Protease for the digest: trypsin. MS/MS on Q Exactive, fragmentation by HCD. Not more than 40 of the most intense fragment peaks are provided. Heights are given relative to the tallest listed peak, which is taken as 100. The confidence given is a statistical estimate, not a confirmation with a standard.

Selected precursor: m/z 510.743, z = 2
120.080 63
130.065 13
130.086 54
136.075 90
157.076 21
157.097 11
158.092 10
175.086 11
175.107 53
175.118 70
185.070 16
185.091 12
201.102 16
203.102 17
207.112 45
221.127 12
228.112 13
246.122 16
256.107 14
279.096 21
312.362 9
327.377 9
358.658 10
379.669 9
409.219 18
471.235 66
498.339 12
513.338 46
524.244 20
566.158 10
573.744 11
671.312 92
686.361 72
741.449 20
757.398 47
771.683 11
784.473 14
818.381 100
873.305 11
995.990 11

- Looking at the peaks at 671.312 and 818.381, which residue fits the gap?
  A difference of 147.069 is observed; it matches phenylalanine (F), residue mass 147.068.

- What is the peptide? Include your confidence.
  TTFFDAYR - almost certain, 99%

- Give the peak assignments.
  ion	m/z
y1+	175.12
y3+	409.22
y4+	524.24
y5+	671.31
y6+	818.38
b2+	203.10
y1-NH3+	158.09
b2-H2O+	185.09
a2+	175.11
Imm-F	120.08
Imm-Y	136.08

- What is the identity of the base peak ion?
  The ion y6+ accounts for m/z 818.381: the last 6 residues (FFDAYR), charge 1+.